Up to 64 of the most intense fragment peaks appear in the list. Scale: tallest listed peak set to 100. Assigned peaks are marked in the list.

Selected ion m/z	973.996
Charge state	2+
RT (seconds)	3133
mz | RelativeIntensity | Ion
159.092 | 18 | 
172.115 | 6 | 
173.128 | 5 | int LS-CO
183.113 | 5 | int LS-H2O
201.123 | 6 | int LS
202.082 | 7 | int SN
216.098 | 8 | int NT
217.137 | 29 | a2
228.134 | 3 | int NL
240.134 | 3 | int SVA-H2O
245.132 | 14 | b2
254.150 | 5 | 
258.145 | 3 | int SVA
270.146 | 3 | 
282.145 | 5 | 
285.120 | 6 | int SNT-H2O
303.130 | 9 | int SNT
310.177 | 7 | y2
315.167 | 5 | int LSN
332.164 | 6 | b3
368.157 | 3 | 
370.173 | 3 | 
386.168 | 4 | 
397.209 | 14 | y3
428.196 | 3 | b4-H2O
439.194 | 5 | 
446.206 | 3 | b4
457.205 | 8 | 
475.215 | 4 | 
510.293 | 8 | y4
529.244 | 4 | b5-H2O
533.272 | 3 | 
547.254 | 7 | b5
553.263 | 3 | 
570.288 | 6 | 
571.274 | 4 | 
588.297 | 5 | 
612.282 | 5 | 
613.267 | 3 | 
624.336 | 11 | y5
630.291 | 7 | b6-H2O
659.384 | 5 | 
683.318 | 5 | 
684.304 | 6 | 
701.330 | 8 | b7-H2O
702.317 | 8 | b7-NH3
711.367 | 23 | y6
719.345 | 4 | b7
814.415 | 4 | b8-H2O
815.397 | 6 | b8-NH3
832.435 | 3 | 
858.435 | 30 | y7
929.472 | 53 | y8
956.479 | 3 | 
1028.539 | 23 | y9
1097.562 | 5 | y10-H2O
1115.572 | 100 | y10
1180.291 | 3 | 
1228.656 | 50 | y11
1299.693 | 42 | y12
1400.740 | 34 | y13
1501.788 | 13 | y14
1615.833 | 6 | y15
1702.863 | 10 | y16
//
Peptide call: MLSNTTAISVAFSNLSYK
Assignment confidence: 99%
Chemical formula: C86H139N21O28S
Matched intensity: 83%
Backbone bonds with an ion: 15 of 17
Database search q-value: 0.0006
Protein match: Tubulin alpha-4 chain (alphaTub67C, P06606)
Termini: one end was not made by the enzyme

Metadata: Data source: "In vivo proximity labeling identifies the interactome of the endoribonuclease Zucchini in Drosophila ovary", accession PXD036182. Derived from Drosophila melanogaster. Recorded for this sample: material: ovary; genotype: transgenic Zucchini-TurboID; treatment: bait: Zucchini-TurboID; extract: streptavidin-enriched biotinylated peptides. Cleaved with trypsin. Instrument: Orbitrap Eclipse; fragmentation: HCD.